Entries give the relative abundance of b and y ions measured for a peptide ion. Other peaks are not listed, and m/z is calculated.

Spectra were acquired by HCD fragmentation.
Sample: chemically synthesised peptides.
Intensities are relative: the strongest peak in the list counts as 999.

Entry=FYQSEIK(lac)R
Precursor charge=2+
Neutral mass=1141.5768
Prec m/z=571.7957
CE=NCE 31
175.1190 (372) [y1]
311.1390 (251) [b2]
352.7005 (1) [y5 2+]
375.2350 (223) [y2]
416.7298 (14) [y6 2+]
439.1976 (72) [b3]
488.3191 (260) [y3]
526.2296 (37) [b4]
617.3617 (227) [y4]
655.2722 (9) [b5]
704.3937 (999) [y5]
768.3563 (4) [b6]
832.4523 (981) [y6]
968.4724 (3) [b7]
995.5156 (183) [y7]
$$$$

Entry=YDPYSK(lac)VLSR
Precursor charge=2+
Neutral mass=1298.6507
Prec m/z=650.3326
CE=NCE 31
175.1190 (809) [y1]
262.1510 (264) [y2]
279.0975 (182) [b2]
375.2350 (147) [y3]
376.1503 (70) [b3]
381.2294 (37) [y6 2+]
462.7611 (29) [y7 2+]
474.3035 (155) [y4]
511.2875 (999) [y8 2+]
539.2136 (22) [b4]
563.2768 (22) [b9 2+]
568.8010 (16) [y9 2+]
626.2457 (21) [b5]
674.4196 (173) [y5]
761.4516 (680) [y6]
826.3618 (18) [b6]
924.5149 (466) [y7]
925.4302 (18) [b7]
1021.5677 (495) [y8]
1136.5946 (73) [y9]
$$$$

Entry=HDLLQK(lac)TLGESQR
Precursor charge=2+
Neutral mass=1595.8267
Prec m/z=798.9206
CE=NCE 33
175.1190 (318) [y1]
253.0931 (999) [b2]
366.1772 (545) [b3]
390.2096 (175) [y3]
479.2613 (288) [b4]
519.2521 (43) [y4]
576.2736 (240) [y5]
607.3198 (280) [b5]
689.3577 (201) [y6]
790.4053 (718) [y7]
807.4359 (103) [b6]
908.4836 (64) [b7]
990.5214 (508) [y8]
1078.5891 (48) [b9]
1118.5801 (749) [y9]
1231.6641 (697) [y10]
1344.7482 (651) [y11]
1459.7751 (496) [y12]
$$$$

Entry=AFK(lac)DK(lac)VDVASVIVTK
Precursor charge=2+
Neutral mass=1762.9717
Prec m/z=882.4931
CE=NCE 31
147.1128 (622) [y1]
219.1128 (262) [b2]
248.1605 (687) [y2]
347.2289 (757) [y3]
419.2289 (850) [b3]
460.3130 (599) [y4]
524.2715 (175) [b8 2+]
534.2559 (628) [b4]
559.3813 (178) [y5]
559.7900 (23) [b9 2+]
646.4134 (307) [y6]
673.3823 (56) [y12 2+]
717.4505 (713) [y7]
734.3719 (334) [b5]
816.5189 (242) [y8]
833.4404 (180) [b6]
931.5459 (999) [y9]
948.4673 (64) [b7]
1030.6143 (558) [y10]
1047.5356 (80) [b8]
1118.5729 (104) [b9]
1230.7303 (191) [y11]
1345.7573 (688) [y12]
1417.7573 (13) [b12]
1545.8734 (17) [y13]
$$$$

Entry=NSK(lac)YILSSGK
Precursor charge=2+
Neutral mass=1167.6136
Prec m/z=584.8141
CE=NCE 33
147.1128 (493) [y1]
202.0822 (105) [b2]
204.1343 (999) [y2]
291.1663 (354) [y3]
378.1983 (498) [y4]
384.2185 (13) [y7 2+]
402.1983 (363) [b3]
484.2766 (43) [y8 2+]
491.2824 (508) [y5]
527.7926 (19) [y9 2+]
565.2617 (59) [b4]
604.3665 (460) [y6]
678.3457 (20) [b5]
767.4298 (798) [y7]
791.4298 (28) [b6]
967.5459 (221) [y8]
1054.5779 (60) [y9]
$$$$

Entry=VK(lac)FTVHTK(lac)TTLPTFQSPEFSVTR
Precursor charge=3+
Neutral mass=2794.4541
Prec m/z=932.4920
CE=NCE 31
175.1190 (493) [y1]
300.1918 (764) [b2]
305.1714 (15) [y5 2+]
375.2350 (191) [y3]
418.2191 (459) [y7 2+]
443.2451 (112) [b7 2+]
461.7351 (16) [y8 2+]
462.2671 (142) [y4]
543.3031 (190) [b8 2+]
548.3079 (35) [b4]
593.8270 (106) [b9 2+]
599.2986 (266) [y10 2+]
609.3355 (293) [y5]
698.3488 (140) [y12 2+]
700.8928 (39) [b11 2+]
784.4352 (118) [b6]
805.4147 (47) [y14 2+]
835.4308 (719) [y7]
885.4828 (127) [b7]
922.4629 (552) [y8]
955.9965 (55) [y16 2+]
1006.5204 (330) [y17 2+]
1050.5215 (208) [y9]
1085.5990 (144) [b8]
1186.6466 (53) [b9]
1197.5898 (301) [y10]
1287.6943 (43) [b10]
1298.6376 (204) [y11]
1395.6903 (999) [y12]
1400.7784 (271) [b11]
$$$$

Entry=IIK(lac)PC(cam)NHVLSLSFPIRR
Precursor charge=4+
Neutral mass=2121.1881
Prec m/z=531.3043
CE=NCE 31
175.1190 (999) [y1]
227.1754 (646) [b2]
230.1466 (56) [y5 3+]
331.2201 (24) [y2]
388.2323 (304) [y6 2+]
412.2253 (33) [b10 3+]
427.2915 (180) [b3]
444.7743 (185) [y7 2+]
468.2420 (55) [b7 2+]
541.3569 (229) [y4]
544.8324 (716) [y9 2+]
594.3666 (414) [y10 2+]
617.8343 (30) [b10 2+]
662.8961 (425) [y11 2+]
684.3749 (582) [b5]
688.4253 (116) [y5]
719.9175 (576) [y12 2+]
775.4573 (83) [y6]
799.9329 (56) [y13 2+]
888.5414 (116) [y7]
975.5734 (10) [y8]
1088.6575 (10) [y9]
$$$$

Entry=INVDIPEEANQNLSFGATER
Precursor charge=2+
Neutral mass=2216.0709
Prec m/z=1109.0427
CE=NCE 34
175.1190 (255) [y1]
228.1343 (962) [b2]
304.1616 (56) [y2]
327.2027 (154) [b3]
405.2092 (74) [y3]
442.2296 (446) [b4]
476.2463 (55) [y4]
533.2678 (196) [y5]
555.3137 (25) [b5]
654.3206 (15) [y12 2+]
680.3362 (143) [y6]
767.3682 (296) [y7]
831.8895 (23) [y15 2+]
880.4523 (141) [y8]
994.4952 (154) [y9]
995.4792 (103) [y18 2+]
1122.5538 (126) [y10]
1236.5967 (175) [y11]
1307.6339 (210) [y12]
1436.6764 (146) [y13]
1565.7190 (54) [y14]
1662.7719 (999) [y15]
1775.8558 (37) [y16]
1890.8828 (24) [y17]
$$$$

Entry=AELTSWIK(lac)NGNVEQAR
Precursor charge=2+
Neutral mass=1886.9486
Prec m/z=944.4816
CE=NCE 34
175.1190 (280) [y1]
201.0870 (229) [b2]
246.1561 (74) [y2]
314.1711 (82) [b3]
374.2146 (127) [y3]
415.2187 (51) [b4]
503.2572 (112) [y4]
716.3686 (59) [y6]
773.3900 (203) [y7]
887.4330 (509) [y8]
1087.5491 (999) [y9]
1200.6332 (590) [y10]
1386.7124 (291) [y11]
1473.7445 (313) [y12]
1574.7921 (127) [y13]
$$$$

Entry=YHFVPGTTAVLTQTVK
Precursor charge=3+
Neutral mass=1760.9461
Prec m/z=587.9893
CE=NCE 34
147.1128 (410) [y1]
246.1812 (160) [y2]
301.1295 (509) [b2]
345.2133 (39) [y6 2+]
347.2289 (212) [y3]
448.1979 (718) [b3]
452.2216 (42) [b8 2+]
475.2875 (146) [y4]
537.2744 (42) [b10 2+]
547.2664 (764) [b4]
576.3351 (932) [y5]
689.4192 (999) [y6]
701.3406 (213) [b6]
788.4876 (600) [y7]
802.3882 (102) [b7]
859.5247 (231) [y8]
903.4359 (145) [b8]
960.5724 (47) [y9]
974.4730 (227) [b9]
1073.5415 (104) [b10]
$$$$